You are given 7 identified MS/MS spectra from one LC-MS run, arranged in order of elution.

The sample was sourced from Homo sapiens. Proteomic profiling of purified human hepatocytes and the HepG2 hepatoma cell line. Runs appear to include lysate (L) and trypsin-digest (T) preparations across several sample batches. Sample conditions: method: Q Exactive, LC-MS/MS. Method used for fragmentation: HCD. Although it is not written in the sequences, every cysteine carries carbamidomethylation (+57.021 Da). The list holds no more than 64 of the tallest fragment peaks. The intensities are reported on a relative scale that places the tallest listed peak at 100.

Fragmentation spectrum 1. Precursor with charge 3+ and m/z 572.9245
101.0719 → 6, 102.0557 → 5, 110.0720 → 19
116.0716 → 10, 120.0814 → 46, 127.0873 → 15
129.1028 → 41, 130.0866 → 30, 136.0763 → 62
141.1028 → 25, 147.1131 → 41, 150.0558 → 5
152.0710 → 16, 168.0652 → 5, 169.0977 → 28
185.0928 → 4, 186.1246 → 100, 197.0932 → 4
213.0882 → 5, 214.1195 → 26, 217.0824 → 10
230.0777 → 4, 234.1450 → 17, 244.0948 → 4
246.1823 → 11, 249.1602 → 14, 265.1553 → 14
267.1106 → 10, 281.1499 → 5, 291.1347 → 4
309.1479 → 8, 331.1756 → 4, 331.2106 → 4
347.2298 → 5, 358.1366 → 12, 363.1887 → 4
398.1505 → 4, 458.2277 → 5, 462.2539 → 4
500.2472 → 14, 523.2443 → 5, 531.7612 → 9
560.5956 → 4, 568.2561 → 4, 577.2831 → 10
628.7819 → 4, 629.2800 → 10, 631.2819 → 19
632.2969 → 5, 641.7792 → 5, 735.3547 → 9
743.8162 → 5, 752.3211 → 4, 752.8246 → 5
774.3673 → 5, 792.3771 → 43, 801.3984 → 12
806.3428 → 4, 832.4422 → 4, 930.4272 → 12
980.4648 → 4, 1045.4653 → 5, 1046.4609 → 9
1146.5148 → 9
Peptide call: NVNDQTN(+0.98)EGIMHESK
Match confidence: confident
Assigned peaks:
y1+ 147.1131
y2+ 234.1450
y3+ 363.1887
y4+ 500.2472
y5+ 631.2819
y7+ 801.3984
y8+ 930.4272
y9+ 1045.4653
y10+ 1146.5148
y13++ 752.3211
b2+ 214.1195
y1-H2O+ 129.1028
y1-NH3+ 130.0866
y11-H2O++ 628.7819
y11-NH3++ 629.2800
y13-NH3++ 743.8162
b2-NH3+ 197.0932
a2+ 186.1246
int(NDQ) 358.1366
int(MHE) 398.1505
immonium Q 101.0719
immonium E 102.0557
immonium H 110.0720
y13++ iso1 752.8246

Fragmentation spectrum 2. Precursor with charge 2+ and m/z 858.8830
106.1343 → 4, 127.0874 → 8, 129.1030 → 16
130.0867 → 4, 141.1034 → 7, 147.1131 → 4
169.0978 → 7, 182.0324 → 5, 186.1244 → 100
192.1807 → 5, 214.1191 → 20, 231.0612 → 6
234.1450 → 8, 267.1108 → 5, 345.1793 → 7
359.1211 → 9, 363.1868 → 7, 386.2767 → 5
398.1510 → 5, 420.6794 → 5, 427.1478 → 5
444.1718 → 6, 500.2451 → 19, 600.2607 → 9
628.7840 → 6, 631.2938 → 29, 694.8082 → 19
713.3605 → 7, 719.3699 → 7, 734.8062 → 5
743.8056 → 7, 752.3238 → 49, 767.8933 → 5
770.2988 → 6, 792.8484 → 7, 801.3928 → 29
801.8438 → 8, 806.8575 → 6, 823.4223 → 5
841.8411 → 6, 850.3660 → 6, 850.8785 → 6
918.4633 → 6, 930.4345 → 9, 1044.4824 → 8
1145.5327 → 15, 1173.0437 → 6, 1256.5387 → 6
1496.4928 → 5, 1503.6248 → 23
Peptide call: NVN(+0.98)DQTNEGIMHESK
Match confidence: confident
Assigned peaks:
y1+ 147.1131
y2+ 234.1450
y3+ 363.1868
y4+ 500.2451
y5+ 631.2938
y7+ 801.3928
y8+ 930.4345
y9+ 1044.4824
y10+ 1145.5327
y12++ 694.8082
y13+ 1503.6248
y13++ 752.3238
b2+ 214.1191
b4+ 444.1718
y1-H2O+ 129.1030
y1-NH3+ 130.0867
y3-H2O+ 345.1793
y11-NH3++ 628.7840
y13-NH3++ 743.8056
y14-H2O++ 792.8484
b4-NH3+ 427.1478
b7-NH3+ 770.2988
a2+ 186.1244
precursor-NH3++ 850.3660
int(N(+0.98)D) 231.0612
int(HE) 267.1108
int(N(+0.98)DQ) 359.1211
int(MHE) 398.1510

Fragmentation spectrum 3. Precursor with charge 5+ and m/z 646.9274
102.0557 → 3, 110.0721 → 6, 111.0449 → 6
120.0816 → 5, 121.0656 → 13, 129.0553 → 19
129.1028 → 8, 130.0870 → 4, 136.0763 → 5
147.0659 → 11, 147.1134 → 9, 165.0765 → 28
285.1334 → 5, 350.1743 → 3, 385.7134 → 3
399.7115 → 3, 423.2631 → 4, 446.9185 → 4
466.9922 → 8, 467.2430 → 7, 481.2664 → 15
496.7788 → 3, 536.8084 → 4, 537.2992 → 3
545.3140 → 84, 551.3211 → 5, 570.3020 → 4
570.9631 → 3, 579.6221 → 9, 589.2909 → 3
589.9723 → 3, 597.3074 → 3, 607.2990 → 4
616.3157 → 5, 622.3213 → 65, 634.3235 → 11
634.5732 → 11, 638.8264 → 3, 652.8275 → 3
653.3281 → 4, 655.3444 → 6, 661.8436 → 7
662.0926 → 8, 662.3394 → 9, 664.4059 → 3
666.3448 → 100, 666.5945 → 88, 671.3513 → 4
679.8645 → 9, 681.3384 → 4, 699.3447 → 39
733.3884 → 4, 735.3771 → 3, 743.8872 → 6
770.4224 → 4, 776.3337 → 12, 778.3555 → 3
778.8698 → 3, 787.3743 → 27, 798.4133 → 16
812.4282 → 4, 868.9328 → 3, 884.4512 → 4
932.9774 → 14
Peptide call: (-17.03)-QTVEKERGLGGEVPGSHQGPDPYRQLREK
Match confidence: probable
Assigned peaks:
y1+ 147.1134
y8++ 545.3140
y11++ 679.8645
y13++ 812.4282
y14+++ 570.9631
y15++ 884.4512
y15+++ 589.9723
y16++ 932.9774
y16+++ 622.3213
y17+++ 655.3444
b12++ 634.3235
y1-H2O+ 129.1028
y1-NH3+ 130.0870
y11-NH3++ 671.3513
y12-NH3++ 735.3771
immonium E 102.0557
immonium H 110.0721
immonium Y 136.0763

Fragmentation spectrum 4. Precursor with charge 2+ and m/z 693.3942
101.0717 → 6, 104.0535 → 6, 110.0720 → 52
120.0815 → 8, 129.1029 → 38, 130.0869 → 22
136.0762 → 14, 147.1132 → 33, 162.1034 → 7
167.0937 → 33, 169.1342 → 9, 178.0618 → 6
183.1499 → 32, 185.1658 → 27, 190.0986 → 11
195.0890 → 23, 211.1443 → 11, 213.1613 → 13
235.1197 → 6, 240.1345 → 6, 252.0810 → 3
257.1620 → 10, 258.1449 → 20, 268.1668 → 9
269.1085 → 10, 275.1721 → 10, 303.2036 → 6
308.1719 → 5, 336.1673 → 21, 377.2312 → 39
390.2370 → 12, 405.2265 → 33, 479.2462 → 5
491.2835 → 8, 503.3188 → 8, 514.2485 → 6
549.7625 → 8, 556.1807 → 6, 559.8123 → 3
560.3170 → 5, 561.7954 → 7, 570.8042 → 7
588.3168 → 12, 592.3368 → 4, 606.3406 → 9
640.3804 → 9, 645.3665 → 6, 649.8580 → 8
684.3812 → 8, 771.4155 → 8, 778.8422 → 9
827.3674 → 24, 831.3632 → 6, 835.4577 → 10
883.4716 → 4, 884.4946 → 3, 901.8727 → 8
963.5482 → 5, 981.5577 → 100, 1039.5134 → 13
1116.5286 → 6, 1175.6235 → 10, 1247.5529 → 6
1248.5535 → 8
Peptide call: PIGHPIMHLSGVK
Match confidence: confident
Assigned peaks:
y1+ 147.1132
y3+ 303.2036
y4+ 390.2370
y5+ 503.3188
y6+ 640.3804
y7+ 771.4155
y8+ 884.4946
y9+ 981.5577
y9++ 491.2835
y10++ 559.8123
y11+ 1175.6235
y11++ 588.3168
b2+ 211.1443
b3+ 268.1668
b4+ 405.2265
b8+ 883.4716
b11++ 570.8042
y1-H2O+ 129.1029
y1-NH3+ 130.0869
y9-H2O+ 963.5482
b11-H2O++ 561.7954
a2+ 183.1499
a4+ 377.2312
precursor-H2O++ 684.3812
int(GH-CO) 167.0937
int(GH) 195.0890
int(HP) 235.1197
int(LSG-H2O) 240.1345
int(LSG) 258.1449
int(MH) 269.1085
int(IGH) 308.1719
int(HPIM) 479.2462
immonium M 104.0535
immonium H 110.0720

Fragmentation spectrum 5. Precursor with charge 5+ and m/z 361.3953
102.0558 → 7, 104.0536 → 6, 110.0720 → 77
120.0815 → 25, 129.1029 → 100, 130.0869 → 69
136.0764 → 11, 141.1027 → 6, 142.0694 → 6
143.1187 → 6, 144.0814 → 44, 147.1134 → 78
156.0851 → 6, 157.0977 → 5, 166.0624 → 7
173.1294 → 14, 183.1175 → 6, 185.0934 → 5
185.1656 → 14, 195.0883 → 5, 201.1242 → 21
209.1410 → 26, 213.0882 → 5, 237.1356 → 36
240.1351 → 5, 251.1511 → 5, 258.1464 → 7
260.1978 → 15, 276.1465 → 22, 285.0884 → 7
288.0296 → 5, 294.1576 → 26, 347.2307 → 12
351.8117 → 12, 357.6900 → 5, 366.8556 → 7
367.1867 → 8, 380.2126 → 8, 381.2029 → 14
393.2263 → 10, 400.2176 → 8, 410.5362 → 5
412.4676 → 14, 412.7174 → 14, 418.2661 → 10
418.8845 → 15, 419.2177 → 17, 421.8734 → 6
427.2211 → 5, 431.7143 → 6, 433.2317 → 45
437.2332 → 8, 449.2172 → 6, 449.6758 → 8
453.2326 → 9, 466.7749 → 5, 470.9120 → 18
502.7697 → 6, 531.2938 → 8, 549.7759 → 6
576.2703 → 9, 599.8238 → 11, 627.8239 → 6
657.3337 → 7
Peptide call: GVHVPDHEGRIGMASIK
Match confidence: confident
Assigned peaks:
y1+ 147.1134
y2+ 260.1978
y3+ 347.2307
y4+ 418.2661
y9++ 466.7749
y10++ 531.2938
y11++ 599.8238
y11+++ 400.2176
y12++ 657.3337
y13+++ 470.9120
b2+ 157.0977
b3+ 294.1576
b4+ 393.2263
b12++ 627.8239
b12+++ 418.8845
y1-NH3+ 130.0869
y4-NH3++ 201.1242
b3-H2O+ 276.1465
a2+ 129.1029
int(PD-CO) 185.0934
int(VH-CO) 209.1410
int(PD) 213.0882
int(VH) 237.1356
int(HVPD) 449.2172
immonium E 102.0558
immonium M 104.0536
immonium H 110.0720
b12+++ iso1 419.2177

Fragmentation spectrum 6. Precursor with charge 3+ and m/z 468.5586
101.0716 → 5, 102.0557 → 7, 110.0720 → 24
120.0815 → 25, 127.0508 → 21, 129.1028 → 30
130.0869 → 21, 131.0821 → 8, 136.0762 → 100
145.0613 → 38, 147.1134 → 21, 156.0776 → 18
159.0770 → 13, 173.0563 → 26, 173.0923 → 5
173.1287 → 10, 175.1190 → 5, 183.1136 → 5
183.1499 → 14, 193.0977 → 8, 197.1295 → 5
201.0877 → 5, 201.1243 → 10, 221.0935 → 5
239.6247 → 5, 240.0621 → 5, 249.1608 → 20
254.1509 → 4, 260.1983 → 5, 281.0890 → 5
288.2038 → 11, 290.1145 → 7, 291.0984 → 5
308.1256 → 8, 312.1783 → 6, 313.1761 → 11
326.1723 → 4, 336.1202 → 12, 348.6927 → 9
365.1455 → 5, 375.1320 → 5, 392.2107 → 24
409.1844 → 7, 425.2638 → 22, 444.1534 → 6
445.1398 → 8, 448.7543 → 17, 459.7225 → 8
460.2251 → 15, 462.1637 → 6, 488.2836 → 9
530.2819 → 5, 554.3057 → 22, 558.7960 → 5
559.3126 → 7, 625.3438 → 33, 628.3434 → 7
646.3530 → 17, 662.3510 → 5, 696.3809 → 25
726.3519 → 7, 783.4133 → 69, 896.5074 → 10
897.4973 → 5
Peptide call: DGN(+0.98)GYISAAELRH
Match confidence: confident
Assigned peaks:
y1+ 156.0776
y2+ 312.1783
y3+ 425.2638
y4+ 554.3057
y5+ 625.3438
y5++ 313.1761
y6+ 696.3809
y6++ 348.6927
y7+ 783.4133
y7++ 392.2107
y8+ 896.5074
y8++ 448.7543
y9++ 530.2819
y10++ 558.7960
b2+ 173.0563
a2+ 145.0613
int(SA-CO) 131.0821
int(SA) 159.0770
int(AE-CO) 173.0923
int(IS-CO) 173.1287
int(IS-H2O) 183.1136
int(GY-CO) 193.0977
int(AE) 201.0877
int(IS) 201.1243
int(GY) 221.0935
int(N(+0.98)GY) 336.1202
immonium E 102.0557
immonium H 110.0720
immonium Y 136.0762

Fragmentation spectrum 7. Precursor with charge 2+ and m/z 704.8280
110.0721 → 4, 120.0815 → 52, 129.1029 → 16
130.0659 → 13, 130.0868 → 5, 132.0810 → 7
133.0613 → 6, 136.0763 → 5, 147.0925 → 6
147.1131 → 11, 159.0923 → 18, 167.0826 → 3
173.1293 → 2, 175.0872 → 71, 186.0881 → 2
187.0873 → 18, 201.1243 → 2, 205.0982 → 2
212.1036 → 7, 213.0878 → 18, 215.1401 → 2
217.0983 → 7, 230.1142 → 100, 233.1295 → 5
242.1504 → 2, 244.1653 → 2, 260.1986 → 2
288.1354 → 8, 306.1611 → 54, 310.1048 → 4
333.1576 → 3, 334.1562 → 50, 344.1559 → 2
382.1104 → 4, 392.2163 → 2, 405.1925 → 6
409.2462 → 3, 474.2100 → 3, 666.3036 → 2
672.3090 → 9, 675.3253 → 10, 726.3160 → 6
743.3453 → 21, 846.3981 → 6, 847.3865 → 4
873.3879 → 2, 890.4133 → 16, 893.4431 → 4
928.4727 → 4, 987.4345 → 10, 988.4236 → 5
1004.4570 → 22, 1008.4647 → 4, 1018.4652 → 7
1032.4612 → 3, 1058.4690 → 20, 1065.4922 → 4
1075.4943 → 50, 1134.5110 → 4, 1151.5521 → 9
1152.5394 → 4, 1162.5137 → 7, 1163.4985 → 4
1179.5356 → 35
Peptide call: FWANFARN(+0.98)GNPN
Match confidence: confident
Assigned peaks:
y1+ 133.0613
y2+ 230.1142
y3+ 344.1559
y6+ 672.3090
y7+ 743.3453
y8+ 890.4133
y9+ 1004.4570
y10+ 1075.4943
b2+ 334.1562
b3+ 405.1925
b5+ 666.3036
b7+ 893.4431
b8+ 1008.4647
b9+ 1065.4922
b10+ 1179.5356
y2-H2O+ 212.1036
y2-NH3+ 213.0878
y7-NH3+ 726.3160
y8-NH3+ 873.3879
y9-NH3+ 987.4345
y10-NH3+ 1058.4690
b10-NH3+ 1162.5137
a2+ 306.1611
int(AN) 186.0881
int(ANF) 333.1576
immonium F 120.0815
immonium W 159.0923